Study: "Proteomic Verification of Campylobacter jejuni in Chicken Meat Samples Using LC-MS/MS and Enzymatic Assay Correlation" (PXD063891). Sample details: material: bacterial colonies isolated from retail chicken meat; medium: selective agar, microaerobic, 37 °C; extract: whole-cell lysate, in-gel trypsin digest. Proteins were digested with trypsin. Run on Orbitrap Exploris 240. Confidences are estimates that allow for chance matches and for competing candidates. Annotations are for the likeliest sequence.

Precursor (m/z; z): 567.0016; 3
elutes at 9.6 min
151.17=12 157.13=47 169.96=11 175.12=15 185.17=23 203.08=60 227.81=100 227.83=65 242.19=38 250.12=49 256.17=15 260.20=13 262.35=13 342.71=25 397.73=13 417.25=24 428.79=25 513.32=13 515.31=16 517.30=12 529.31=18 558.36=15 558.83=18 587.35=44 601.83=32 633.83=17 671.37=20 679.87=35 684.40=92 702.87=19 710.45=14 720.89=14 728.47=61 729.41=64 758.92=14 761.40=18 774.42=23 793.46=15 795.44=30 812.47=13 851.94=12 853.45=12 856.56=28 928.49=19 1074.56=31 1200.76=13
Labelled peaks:
- 417.25: y4
- 587.35: y6 +GL
- 684.40: y7 +P
- 342.71: y7 2+
- 812.47: y8 +Q
- 1074.56: y10 +FD
- 601.83: y11 2+ +K
- 679.87: y13 2+ +GV
- 729.41: y14 2+ +V
- 793.46: y15 2+ +K
- 529.31: y15 3+
- 242.19: b2 +LK
- 795.44: y8-NH3
- 671.37: y13-NH3 2+
- 720.89: y14-NH3 2+
- 256.17: internal VGV
Peptide matches: {"LKVGVKFDQPGLGNVK": "very high"}
PTMs: none
Precursor error: +0.1 ppm
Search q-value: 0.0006
Precursor neutral mass: 1697.983 Da
Order not fixed by the main ion series: G4-V5, F7-D8, G11-L12, G13-K16